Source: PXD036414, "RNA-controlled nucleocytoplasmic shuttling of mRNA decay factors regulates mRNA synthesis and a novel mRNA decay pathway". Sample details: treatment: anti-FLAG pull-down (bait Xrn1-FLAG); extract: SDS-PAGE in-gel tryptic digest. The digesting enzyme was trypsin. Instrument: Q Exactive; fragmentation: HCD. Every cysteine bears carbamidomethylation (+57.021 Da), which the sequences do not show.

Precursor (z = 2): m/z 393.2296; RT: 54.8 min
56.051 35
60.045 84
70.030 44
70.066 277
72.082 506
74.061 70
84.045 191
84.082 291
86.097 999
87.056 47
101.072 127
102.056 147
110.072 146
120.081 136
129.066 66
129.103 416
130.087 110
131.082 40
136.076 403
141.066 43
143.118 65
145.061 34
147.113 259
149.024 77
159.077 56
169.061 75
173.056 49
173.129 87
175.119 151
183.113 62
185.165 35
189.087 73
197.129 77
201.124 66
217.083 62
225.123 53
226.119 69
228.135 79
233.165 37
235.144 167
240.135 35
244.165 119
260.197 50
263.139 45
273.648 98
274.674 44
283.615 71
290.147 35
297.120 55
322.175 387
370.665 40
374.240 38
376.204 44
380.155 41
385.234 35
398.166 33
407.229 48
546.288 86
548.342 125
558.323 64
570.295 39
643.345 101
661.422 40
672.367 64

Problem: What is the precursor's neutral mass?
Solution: With 1.00728 as the proton mass, (m/z − 1.00728) × 2 = 784.445 Da.

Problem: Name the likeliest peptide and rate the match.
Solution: LNVNTPK [95%]

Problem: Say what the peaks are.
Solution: 86.097 immonium L/I, 72.082 immonium V, 129.103 y1-H2O, 84.082 immonium K-NH3, 70.066 immonium P, 147.113 y1, 244.165 y2, 130.087 y1-NH3, 228.135 b2, 74.061 immonium T, 558.323 y5, 672.367 y6, 87.056 immonium N

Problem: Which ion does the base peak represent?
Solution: You are looking at immonium L/I at m/z 86.097, which corresponds to the immonium ion of leucine or isoleucine.